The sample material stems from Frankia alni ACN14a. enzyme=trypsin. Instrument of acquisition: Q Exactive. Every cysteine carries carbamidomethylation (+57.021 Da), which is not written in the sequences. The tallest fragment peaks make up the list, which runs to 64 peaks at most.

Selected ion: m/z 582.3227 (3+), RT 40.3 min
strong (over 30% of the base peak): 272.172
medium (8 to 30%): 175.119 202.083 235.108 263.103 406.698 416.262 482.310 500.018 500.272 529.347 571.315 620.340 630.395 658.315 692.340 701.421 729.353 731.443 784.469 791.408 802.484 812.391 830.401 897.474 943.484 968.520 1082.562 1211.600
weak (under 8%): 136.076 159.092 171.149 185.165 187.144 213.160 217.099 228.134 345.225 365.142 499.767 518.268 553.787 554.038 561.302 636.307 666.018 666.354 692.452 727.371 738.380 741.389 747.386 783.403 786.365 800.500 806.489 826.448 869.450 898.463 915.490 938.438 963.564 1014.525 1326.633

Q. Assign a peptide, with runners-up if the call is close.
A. AVRTDDATIATTLAVAR
P(correct): 99%

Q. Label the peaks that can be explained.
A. y1 = 175.12; y3 = 345.23; b8-H2O++ = 406.70; y4 = 416.26; y5 = 529.35; y6 = 630.40; b6 = 658.32; b7 = 729.35; y7 = 731.44; y8-H2O = 784.47; y8 = 802.48; b8-H2O = 812.39; b8 = 830.40; a9 = 915.49; b9 = 943.48; b10 = 1014.53
Another precursor seems to contribute: GAVM(+15.99)VMADLSR/2 at m/z 583.29, with b3 = 228.13; y5 = 561.30; y6 = 692.34; y7 = 791.41